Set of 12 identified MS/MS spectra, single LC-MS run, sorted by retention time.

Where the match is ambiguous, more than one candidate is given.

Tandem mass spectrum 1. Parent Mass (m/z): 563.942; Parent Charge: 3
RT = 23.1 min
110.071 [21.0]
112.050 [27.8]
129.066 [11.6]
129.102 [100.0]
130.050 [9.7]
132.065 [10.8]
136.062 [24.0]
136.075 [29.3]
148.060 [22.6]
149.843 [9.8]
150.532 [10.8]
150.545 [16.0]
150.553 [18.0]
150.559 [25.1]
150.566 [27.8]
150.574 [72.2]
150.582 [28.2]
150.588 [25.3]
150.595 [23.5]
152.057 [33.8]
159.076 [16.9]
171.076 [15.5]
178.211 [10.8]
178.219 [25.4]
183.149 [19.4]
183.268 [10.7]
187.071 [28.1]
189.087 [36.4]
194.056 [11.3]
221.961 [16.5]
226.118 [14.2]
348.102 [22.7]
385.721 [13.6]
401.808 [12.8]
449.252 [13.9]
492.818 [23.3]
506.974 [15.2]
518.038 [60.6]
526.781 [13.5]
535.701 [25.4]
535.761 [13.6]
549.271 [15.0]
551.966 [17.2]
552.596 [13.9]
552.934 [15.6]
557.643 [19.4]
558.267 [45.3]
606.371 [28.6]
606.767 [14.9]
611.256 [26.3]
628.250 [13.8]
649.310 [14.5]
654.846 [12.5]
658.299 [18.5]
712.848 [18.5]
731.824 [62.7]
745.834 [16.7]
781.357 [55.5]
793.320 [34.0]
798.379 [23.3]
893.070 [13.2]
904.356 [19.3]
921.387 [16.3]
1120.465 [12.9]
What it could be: {"KVLQHYQESDKGEE": "99%"}
Monoisotopic mass: 1688.8006 Da
Cleavages seen: 7 of 13
Protein's organism: Homo sapiens
Precursor neutral mass: 1688.804 Da
Assigned peaks: 148.060 -> y1; 793.320 -> y7; 921.387 -> y8; 611.256 -> y10++; 731.824 -> y12++; 781.357 -> y13++; 606.371 -> b5; 449.252 -> b7++; 130.050 -> y1-H2O; 904.356 -> y8-NH3; 558.267 -> prec-NH3+++; 110.071 -> Imm-H; 136.075 -> Imm-Y

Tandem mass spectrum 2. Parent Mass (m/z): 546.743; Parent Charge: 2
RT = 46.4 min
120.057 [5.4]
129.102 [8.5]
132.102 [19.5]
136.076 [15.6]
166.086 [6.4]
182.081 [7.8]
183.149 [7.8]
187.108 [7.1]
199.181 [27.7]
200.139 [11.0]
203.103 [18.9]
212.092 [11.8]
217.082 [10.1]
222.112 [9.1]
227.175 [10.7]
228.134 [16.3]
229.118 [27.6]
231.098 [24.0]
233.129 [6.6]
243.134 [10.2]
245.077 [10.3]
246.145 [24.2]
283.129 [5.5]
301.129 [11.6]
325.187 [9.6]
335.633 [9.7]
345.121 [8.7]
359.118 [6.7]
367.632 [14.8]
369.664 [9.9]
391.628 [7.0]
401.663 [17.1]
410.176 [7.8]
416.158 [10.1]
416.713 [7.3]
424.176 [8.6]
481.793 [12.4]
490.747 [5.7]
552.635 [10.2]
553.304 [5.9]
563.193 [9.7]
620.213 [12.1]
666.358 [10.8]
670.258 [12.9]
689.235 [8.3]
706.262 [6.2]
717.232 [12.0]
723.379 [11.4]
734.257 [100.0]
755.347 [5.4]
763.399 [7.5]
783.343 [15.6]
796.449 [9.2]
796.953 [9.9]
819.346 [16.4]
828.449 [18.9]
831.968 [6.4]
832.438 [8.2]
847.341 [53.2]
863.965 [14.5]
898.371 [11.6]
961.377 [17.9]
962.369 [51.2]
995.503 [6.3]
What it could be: {"YHDM(+15.99)GNINL": "99%"}
Monoisotopic mass: 1091.4706 Da
Cleavages seen: 7 of 8
Protein's organism: Homo sapiens
Precursor neutral mass: 1091.471 Da
Assigned peaks: 132.102 -> y1; 246.145 -> y2; 301.129 -> b2; 416.158 -> b3; 563.193 -> b4; 620.213 -> b5; 734.257 -> b6; 367.632 -> b6++; 847.341 -> b7; 424.176 -> b7++; 961.377 -> b8; 228.134 -> y2-H2O; 229.118 -> y2-NH3; 670.258 -> b6-CH4SO; 717.232 -> b6-NH3; 359.118 -> b6-NH3++; 783.343 -> b7-CH4SO; 706.262 -> a6; 819.346 -> a7; 136.076 -> Imm-Y

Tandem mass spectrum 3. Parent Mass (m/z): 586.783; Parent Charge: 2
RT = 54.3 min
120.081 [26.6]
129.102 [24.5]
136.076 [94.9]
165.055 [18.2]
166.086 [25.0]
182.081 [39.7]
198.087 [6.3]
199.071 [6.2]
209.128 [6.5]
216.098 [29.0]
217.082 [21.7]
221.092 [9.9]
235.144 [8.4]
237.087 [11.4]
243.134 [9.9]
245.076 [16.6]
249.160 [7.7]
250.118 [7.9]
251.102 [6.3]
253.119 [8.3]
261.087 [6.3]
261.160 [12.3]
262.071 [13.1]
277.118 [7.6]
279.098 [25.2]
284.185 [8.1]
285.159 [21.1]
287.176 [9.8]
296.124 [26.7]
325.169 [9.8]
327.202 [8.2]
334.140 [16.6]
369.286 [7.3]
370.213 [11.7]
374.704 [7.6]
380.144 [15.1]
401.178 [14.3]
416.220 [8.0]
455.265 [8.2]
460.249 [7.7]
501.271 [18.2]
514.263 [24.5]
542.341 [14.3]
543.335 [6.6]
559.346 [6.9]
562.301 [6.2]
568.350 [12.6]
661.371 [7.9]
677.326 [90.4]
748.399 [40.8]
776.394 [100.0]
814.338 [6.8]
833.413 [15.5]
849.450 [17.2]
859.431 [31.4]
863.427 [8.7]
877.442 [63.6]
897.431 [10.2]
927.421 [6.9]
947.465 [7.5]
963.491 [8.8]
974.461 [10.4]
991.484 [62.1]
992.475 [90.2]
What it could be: {"DERIYVTNY": "99%"}
Monoisotopic mass: 1171.5510 Da
Cleavages seen: 7 of 8
Protein's organism: Homo sapiens
Precursor neutral mass: 1171.551 Da
Assigned peaks: 182.081 -> y1; 296.124 -> y2; 245.076 -> b2; 401.178 -> b3; 514.263 -> b4; 677.326 -> b5; 776.394 -> b6; 877.442 -> b7; 991.484 -> b8; 279.098 -> y2-NH3; 380.144 -> y3-NH3; 859.431 -> b7-H2O; 974.461 -> b8-NH3; 217.082 -> a2; 748.399 -> a6; 849.450 -> a7; 963.491 -> a8; 198.087 -> internal TN-H2O; 216.098 -> internal TN; 562.301 -> internal ERIY; 136.076 -> Imm-Y

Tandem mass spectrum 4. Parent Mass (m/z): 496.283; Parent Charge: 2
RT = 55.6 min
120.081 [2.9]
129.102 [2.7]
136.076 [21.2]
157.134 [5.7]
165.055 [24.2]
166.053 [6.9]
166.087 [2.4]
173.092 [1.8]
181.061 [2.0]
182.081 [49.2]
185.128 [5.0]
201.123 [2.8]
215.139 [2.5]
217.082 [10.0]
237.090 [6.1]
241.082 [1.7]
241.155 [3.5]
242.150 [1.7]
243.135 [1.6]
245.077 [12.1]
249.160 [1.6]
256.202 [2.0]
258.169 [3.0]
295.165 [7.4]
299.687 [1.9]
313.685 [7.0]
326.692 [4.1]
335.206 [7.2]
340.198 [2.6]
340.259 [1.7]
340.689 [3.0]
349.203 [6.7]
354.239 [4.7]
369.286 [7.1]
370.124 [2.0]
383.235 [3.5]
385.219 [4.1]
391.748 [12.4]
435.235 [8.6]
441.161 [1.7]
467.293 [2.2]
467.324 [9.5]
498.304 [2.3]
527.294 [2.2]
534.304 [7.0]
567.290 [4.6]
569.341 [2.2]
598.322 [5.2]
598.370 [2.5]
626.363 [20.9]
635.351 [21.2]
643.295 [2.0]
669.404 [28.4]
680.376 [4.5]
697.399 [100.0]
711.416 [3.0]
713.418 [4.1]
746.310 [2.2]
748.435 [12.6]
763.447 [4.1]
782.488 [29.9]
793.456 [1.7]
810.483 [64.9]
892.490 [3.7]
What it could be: {"VERLQALY": "99%"}
Monoisotopic mass: 990.5498 Da
Cleavages seen: 7 of 7
Protein's organism: Homo sapiens
Precursor neutral mass: 990.551 Da
Assigned peaks: 182.081 -> y1; 295.165 -> y2; 763.447 -> y6; 892.490 -> y7; 385.219 -> b3; 498.304 -> b4; 626.363 -> b5; 313.685 -> b5++; 697.399 -> b6; 349.203 -> b6++; 810.483 -> b7; 680.376 -> b6-NH3; 340.198 -> b6-H2O++; 340.689 -> b6-NH3++; 793.456 -> b7-NH3; 201.123 -> a2; 598.370 -> a5; 669.404 -> a6; 782.488 -> a7; 157.134 -> internal AL-CO; 185.128 -> internal AL; 242.150 -> internal LQ; 527.294 -> internal ERLQ; 136.076 -> Imm-Y

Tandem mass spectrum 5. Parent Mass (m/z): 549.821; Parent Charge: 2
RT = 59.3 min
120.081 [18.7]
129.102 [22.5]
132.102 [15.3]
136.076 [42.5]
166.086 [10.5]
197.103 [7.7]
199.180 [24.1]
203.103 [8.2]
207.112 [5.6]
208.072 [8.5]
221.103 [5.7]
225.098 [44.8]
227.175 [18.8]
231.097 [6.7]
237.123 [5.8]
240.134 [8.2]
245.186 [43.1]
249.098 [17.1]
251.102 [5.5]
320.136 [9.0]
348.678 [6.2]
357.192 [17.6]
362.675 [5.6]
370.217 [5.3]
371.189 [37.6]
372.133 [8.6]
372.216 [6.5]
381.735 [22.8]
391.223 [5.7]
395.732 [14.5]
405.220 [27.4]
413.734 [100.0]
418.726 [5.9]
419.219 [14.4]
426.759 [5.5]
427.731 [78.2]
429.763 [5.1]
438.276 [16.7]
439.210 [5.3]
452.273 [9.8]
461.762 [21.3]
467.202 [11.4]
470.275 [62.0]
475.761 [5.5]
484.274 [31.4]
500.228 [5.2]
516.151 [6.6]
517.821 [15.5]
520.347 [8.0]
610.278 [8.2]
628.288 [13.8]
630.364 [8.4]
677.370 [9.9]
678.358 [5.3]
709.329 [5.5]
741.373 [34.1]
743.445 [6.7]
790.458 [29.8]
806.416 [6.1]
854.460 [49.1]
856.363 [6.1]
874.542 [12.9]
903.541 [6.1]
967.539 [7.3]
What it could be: {"SHM(+15.99)KQLLLI": "99%"}
Monoisotopic mass: 1097.6267 Da
Cleavages seen: 7 of 8
Protein's organism: Homo sapiens
Precursor neutral mass: 1097.627 Da
Assigned peaks: 132.102 -> y1; 245.186 -> y2; 874.542 -> y7; 225.098 -> b2; 372.133 -> b3; 500.228 -> b4; 628.288 -> b5; 741.373 -> b6; 371.189 -> b6++; 854.460 -> b7; 427.731 -> b7++; 967.539 -> b8; 484.274 -> b8++; 227.175 -> y2-H2O; 610.278 -> b5-H2O; 677.370 -> b6-CH4SO; 362.675 -> b6-NH3++; 790.458 -> b7-CH4SO; 418.726 -> b7-H2O++; 419.219 -> b7-NH3++; 903.541 -> b8-CH4SO; 475.761 -> b8-NH3++; 197.103 -> a2; 517.821 -> prec-CH4SO++

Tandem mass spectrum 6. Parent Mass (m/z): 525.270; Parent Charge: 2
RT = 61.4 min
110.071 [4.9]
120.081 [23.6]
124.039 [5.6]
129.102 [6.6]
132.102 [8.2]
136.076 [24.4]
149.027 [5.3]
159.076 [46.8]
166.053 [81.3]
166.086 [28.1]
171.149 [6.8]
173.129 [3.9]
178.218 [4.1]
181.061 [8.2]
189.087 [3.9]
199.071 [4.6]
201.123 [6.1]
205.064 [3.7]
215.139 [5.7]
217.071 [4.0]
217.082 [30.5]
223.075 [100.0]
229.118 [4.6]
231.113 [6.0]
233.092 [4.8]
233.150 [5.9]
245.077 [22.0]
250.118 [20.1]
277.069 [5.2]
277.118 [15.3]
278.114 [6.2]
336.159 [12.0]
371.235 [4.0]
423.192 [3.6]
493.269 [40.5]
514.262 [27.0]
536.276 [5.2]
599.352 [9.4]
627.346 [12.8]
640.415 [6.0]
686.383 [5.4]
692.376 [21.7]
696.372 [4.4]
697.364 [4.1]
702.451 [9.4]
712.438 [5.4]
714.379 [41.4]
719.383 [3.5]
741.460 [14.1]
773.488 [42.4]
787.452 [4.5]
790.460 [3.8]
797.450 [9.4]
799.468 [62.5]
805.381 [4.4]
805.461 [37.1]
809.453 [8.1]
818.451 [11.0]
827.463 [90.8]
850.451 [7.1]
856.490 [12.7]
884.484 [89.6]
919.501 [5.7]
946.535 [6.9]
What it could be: {"DELRISLGM(+15.99)": "99%"}
Monoisotopic mass: 1048.5223 Da
Cleavages seen: 7 of 8
Protein's organism: Homo sapiens
Precursor neutral mass: 1048.525 Da
Assigned peaks: 166.053 -> y1; 223.075 -> y2; 336.159 -> y3; 423.192 -> y4; 536.276 -> y5; 692.376 -> y6; 805.461 -> y7; 245.077 -> b2; 514.262 -> b4; 627.346 -> b5; 714.379 -> b6; 827.463 -> b7; 884.484 -> b8; 159.076 -> y2-CH4SO; 205.064 -> y2-H2O; 741.460 -> y7-CH4SO; 787.452 -> y7-H2O; 696.372 -> b6-H2O; 809.453 -> b7-H2O; 217.082 -> a2; 599.352 -> a5; 686.383 -> a6; 799.468 -> a7; 856.490 -> a8; 493.269 -> prec-CH4SO++; 173.129 -> internal IS-CO; 201.123 -> internal IS
Probably mixed in: NYATRIVTL/2 at m/z 525.80, with 132.102 -> y1; 233.150 -> y2; 278.114 -> b2; 702.451 -> y6; 719.383 -> b6; 773.488 -> y7; 818.451 -> b7; 919.501 -> b8

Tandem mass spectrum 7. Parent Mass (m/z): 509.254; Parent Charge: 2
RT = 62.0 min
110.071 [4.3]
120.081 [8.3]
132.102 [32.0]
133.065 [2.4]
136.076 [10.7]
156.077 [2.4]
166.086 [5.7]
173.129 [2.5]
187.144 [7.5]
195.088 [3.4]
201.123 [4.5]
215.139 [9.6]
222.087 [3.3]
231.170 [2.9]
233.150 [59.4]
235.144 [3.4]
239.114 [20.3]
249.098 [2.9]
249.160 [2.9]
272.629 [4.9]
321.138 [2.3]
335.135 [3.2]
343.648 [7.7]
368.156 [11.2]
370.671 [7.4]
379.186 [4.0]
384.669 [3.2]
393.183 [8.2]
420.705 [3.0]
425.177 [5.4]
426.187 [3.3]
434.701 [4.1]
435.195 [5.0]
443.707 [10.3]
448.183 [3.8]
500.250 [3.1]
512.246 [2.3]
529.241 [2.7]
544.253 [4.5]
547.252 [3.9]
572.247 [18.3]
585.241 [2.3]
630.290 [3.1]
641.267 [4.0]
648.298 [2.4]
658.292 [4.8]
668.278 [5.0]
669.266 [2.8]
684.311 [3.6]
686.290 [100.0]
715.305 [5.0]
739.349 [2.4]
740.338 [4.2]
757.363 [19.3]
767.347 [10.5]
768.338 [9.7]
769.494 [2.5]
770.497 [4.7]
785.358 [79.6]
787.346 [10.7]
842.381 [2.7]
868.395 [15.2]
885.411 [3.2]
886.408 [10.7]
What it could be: {"THEGFNVTL": "99%"}
Monoisotopic mass: 1016.4927 Da
Cleavages seen: 7 of 8
Protein's organism: Homo sapiens
Precursor neutral mass: 1016.493 Da
Assigned peaks: 132.102 -> y1; 233.150 -> y2; 239.114 -> b2; 368.156 -> b3; 425.177 -> b4; 572.247 -> b5; 686.290 -> b6; 343.648 -> b6++; 785.358 -> b7; 393.183 -> b7++; 886.408 -> b8; 443.707 -> b8++; 215.139 -> y2-H2O; 668.278 -> b6-H2O; 669.266 -> b6-NH3; 335.135 -> b6-NH3++; 767.347 -> b7-H2O; 768.338 -> b7-NH3; 384.669 -> b7-NH3++; 868.395 -> b8-H2O; 434.701 -> b8-H2O++; 435.195 -> b8-NH3++; 544.253 -> a5; 658.292 -> a6; 757.363 -> a7; 500.250 -> prec-H2O++; 173.129 -> internal VT-CO; 201.123 -> internal VT; 448.183 -> internal EGFN; 110.071 -> Imm-H; 120.081 -> Imm-F

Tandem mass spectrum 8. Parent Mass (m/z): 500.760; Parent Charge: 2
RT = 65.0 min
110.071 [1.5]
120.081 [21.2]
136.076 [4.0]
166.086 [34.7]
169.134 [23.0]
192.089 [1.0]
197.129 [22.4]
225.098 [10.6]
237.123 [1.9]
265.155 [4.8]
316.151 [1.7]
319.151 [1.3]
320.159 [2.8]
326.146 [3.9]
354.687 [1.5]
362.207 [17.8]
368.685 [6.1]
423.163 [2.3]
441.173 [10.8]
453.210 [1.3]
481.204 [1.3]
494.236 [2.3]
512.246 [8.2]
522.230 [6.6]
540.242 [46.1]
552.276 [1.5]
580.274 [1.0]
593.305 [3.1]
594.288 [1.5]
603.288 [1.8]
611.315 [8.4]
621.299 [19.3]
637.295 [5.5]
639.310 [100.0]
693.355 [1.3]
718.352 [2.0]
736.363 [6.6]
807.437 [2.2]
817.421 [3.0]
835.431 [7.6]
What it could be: {"SHTDVVPVF": "99%"}
Monoisotopic mass: 999.5025 Da
Cleavages seen: 7 of 8
Protein's organism: Homo sapiens
Precursor neutral mass: 999.505 Da
Assigned peaks: 166.086 -> y1; 265.155 -> y2; 362.207 -> y3; 225.098 -> b2; 326.146 -> b3; 441.173 -> b4; 540.242 -> b5; 639.310 -> b6; 320.159 -> b6++; 736.363 -> b7; 368.685 -> b7++; 835.431 -> b8; 423.163 -> b4-H2O; 522.230 -> b5-H2O; 621.299 -> b6-H2O; 718.352 -> b7-H2O; 817.421 -> b8-H2O; 512.246 -> a5; 611.315 -> a6; 807.437 -> a8; 169.134 -> internal VP-CO; 197.129 -> internal VP; 316.151 -> internal TDV; 453.210 -> internal HTDV; 110.071 -> Imm-H; 120.081 -> Imm-F

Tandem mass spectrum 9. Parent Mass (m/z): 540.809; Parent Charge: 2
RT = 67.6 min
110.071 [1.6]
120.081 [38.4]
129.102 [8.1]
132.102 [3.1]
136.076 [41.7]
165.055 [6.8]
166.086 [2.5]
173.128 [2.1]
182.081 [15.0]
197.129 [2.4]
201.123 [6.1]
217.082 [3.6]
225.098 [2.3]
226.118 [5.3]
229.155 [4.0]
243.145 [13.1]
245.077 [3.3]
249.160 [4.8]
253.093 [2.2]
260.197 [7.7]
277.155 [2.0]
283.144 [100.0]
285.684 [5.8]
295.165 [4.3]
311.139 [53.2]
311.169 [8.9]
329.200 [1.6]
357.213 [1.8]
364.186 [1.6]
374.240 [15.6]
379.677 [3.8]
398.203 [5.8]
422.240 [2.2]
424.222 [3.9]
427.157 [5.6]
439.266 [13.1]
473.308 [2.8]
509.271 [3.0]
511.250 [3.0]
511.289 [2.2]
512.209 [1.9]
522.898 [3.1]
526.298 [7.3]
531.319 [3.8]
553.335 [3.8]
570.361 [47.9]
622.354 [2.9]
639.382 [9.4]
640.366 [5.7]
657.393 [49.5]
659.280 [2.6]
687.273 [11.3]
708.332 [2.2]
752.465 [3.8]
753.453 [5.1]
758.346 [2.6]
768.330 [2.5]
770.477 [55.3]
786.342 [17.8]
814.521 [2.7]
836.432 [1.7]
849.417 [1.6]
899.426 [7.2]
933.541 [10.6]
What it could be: {"FYISPVNKL": "99%"}
Monoisotopic mass: 1079.6015 Da
Cleavages seen: 8 of 8
Protein's organism: Homo sapiens
Precursor neutral mass: 1079.603 Da
Assigned peaks: 132.102 -> y1; 260.197 -> y2; 374.240 -> y3; 473.308 -> y4; 570.361 -> y5; 285.684 -> y5++; 657.393 -> y6; 329.200 -> y6++; 770.477 -> y7; 933.541 -> y8; 311.139 -> b2; 424.222 -> b3; 511.250 -> b4; 357.213 -> y3-NH3; 553.335 -> y5-NH3; 639.382 -> y6-H2O; 640.366 -> y6-NH3; 752.465 -> y7-H2O; 753.453 -> y7-NH3; 283.144 -> a2; 173.128 -> internal IS-CO; 197.129 -> internal PV; 201.123 -> internal IS; 243.145 -> internal NK; 249.160 -> internal YI-CO; 277.155 -> internal YI; 311.169 -> internal PVN; 364.186 -> internal YIS; 398.203 -> internal SPVN; 439.266 -> internal PVNK; 120.081 -> Imm-F; 136.076 -> Imm-Y

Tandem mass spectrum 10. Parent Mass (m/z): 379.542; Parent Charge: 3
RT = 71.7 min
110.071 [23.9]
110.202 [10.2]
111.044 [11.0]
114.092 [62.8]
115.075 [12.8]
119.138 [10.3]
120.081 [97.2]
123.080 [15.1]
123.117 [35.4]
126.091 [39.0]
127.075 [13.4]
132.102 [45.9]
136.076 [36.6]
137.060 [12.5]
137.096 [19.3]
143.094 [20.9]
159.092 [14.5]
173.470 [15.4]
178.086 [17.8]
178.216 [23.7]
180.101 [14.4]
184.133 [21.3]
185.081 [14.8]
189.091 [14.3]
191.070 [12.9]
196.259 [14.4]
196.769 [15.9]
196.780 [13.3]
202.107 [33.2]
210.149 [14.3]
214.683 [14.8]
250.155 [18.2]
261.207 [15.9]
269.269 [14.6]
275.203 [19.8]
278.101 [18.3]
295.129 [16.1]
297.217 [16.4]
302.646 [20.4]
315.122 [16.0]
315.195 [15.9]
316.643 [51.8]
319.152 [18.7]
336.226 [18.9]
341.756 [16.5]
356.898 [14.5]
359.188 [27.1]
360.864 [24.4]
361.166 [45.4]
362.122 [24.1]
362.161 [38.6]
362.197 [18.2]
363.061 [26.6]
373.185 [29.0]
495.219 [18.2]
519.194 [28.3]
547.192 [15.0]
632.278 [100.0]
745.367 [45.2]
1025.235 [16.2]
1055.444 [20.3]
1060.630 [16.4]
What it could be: {"IHDEHLFII": "90%"}
Monoisotopic mass: 1135.6026 Da
Cleavages seen: 4 of 8
Protein's organism: Homo sapiens
Precursor neutral mass: 1135.604 Da
Assigned peaks: 132.102 -> y1; 495.219 -> b4; 632.278 -> b5; 316.643 -> b5++; 745.367 -> b6; 373.185 -> b6++; 114.092 -> y1-H2O; 519.194 -> internal HDEH; 110.071 -> Imm-H; 120.081 -> Imm-F

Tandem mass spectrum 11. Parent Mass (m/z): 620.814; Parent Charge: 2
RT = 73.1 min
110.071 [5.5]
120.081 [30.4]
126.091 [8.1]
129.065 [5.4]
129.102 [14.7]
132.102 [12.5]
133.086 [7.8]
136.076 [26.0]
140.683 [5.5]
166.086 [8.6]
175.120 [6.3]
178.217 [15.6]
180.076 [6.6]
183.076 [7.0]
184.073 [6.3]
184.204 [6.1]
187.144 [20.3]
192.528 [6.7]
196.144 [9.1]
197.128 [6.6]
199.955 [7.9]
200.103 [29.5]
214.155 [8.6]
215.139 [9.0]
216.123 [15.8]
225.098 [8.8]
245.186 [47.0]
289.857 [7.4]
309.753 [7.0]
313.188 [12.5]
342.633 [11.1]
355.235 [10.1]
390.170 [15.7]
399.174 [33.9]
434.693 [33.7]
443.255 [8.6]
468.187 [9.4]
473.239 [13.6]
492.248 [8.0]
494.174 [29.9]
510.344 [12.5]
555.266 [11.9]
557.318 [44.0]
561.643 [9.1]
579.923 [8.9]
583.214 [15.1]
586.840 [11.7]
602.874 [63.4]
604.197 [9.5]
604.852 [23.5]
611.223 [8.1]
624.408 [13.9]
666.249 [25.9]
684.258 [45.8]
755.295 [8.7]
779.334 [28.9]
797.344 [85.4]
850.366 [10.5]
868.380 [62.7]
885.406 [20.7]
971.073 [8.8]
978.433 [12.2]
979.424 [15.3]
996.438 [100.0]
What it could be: {"SHDQDTLAQLL": "99%"}
Monoisotopic mass: 1239.6095 Da
Cleavages seen: 8 of 10
Protein's organism: Homo sapiens
Precursor neutral mass: 1239.613 Da
Assigned peaks: 132.102 -> y1; 245.186 -> y2; 225.098 -> b2; 468.187 -> b4; 583.214 -> b5; 684.258 -> b6; 342.633 -> b6++; 797.344 -> b7; 399.174 -> b7++; 868.380 -> b8; 434.693 -> b8++; 996.438 -> b9; 555.266 -> b10++; 355.235 -> y3-H2O; 666.249 -> b6-H2O; 779.334 -> b7-H2O; 390.170 -> b7-H2O++; 850.366 -> b8-H2O; 978.433 -> b9-H2O; 187.144 -> internal TL-CO; 197.128 -> internal TL-H2O; 200.103 -> internal AQ; 215.139 -> internal TL; 313.188 -> internal LAQ; 110.071 -> Imm-H

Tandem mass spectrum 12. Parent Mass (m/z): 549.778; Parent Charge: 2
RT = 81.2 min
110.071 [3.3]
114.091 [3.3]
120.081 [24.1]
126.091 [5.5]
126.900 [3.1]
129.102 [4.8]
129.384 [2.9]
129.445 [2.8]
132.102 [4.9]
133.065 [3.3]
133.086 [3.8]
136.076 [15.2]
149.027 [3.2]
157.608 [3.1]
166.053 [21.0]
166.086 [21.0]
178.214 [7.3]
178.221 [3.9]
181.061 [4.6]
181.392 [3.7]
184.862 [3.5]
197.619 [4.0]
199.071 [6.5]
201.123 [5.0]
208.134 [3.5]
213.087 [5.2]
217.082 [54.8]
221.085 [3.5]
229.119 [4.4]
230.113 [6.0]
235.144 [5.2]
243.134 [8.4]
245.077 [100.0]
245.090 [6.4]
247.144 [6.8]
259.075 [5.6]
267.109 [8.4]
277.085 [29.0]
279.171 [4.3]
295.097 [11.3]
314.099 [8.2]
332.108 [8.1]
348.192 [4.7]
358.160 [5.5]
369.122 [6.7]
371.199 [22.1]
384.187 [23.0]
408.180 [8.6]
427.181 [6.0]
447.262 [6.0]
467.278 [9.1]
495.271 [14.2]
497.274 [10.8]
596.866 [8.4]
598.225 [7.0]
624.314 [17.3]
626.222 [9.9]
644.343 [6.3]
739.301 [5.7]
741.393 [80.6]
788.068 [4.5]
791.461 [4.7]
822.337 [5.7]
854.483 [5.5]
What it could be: {"DELPFLHEV": "99%"}
Monoisotopic mass: 1097.5393 Da
Cleavages seen: 5 of 8
Protein's organism: Homo sapiens
Precursor neutral mass: 1097.541 Da
Assigned peaks: 384.187 -> y3; 497.274 -> y4; 644.343 -> y5; 741.393 -> y6; 371.199 -> y6++; 854.483 -> y7; 245.077 -> b2; 358.160 -> b3; 229.119 -> y2-H2O; 217.082 -> a2; 243.134 -> internal EL; 267.109 -> internal HE; 495.271 -> internal PFLH; 624.314 -> internal PFLHE; 110.071 -> Imm-H; 120.081 -> Imm-F

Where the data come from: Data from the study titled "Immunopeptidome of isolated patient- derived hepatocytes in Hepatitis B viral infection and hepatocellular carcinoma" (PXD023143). Taxonomy: Homo sapiens. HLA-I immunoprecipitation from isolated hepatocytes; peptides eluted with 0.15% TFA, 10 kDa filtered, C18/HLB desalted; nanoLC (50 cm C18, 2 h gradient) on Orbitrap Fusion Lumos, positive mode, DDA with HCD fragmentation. Recorded for this sample: extract: HLA-I bound peptides (immunoprecipitation). Peptides analyzed as is, no protease digest. Instrument used: Orbitrap Fusion Lumos. Fragmentation used: HCD.